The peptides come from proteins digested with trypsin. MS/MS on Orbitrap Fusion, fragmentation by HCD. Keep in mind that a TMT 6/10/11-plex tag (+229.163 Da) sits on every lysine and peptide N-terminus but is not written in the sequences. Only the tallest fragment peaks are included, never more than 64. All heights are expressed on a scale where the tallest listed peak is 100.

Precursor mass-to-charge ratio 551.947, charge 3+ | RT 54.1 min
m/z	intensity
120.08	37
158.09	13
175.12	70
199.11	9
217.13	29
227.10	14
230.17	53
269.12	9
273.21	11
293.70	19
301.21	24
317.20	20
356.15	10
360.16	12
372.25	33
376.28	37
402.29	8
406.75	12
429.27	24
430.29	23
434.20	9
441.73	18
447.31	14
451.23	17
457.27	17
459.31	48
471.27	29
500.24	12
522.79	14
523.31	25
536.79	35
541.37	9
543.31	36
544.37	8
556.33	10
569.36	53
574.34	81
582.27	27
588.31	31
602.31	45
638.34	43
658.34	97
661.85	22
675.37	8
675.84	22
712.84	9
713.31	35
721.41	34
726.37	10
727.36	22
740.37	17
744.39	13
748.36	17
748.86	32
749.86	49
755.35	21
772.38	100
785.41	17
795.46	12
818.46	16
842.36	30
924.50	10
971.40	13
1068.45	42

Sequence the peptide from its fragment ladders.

A neutral mass of 1652.819 Da follows from the precursor at m/z 551.947 with charge 3+.

y ions read from the C-terminal end; the starting point is water plus a proton (19.018):
y1 175.12: +156.10 = R
y3 451.23: +276.11 = a gap consistent with E + F
y4 582.27: +131.04 = M
y5 713.31: +131.04 = M
y6 842.36: +129.05 = E
y7 971.40: +129.04 = E
y8 1068.45: +97.05 = P
What remains between the final y ion and the whole peptide (MH+)? 585.38 = an unread stretch

b-ion series, N-terminus onward, starting at 1.007 (a proton):
b1 317.20: +316.19 = S with the terminal +229.16
b2 430.29: +113.09 = L/I

Given the precursor mass, the b ion at 430.29 and the y ion at 1068.45 break bonds that are 156.09 apart: R

Sequence with mass gaps: SLRPEEMM<gap 276.11>R. L stands for leucine or isoleucine, which have the same mass.

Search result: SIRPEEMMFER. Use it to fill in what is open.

276.11 Da is FE, whose residues add up to 276.111.
Total: 1652.822 Da calculated, 1652.819 Da from the precursor.

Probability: 99%
Matched peaks:
175.12 y1
451.23 y3
582.27 y4
713.31 y5
842.36 y6
971.40 y7
1068.45 y8
317.20 b1
430.29 b2
293.70 b3 2+
406.75 b5 2+
471.27 b6 2+
536.79 b7 2+
602.31 b8 2+
675.84 b9 2+
740.37 b10 2+
158.09 y1-NH3
434.20 y3-NH3
569.36 b3-NH3
795.46 b5-NH3
924.50 b6-NH3
402.29 a2
356.15 int(PEE)
120.08 Imm-F
230.17 intact tag
Likely interfering peptide: AAGNDNPFDM(+15.99)K (3+, m/z 551.95): b2 372.25, y1 376.28, b3 429.27, y2 523.31, b4 543.31, y3 638.34, b5 658.34, b6 772.38, y4 785.41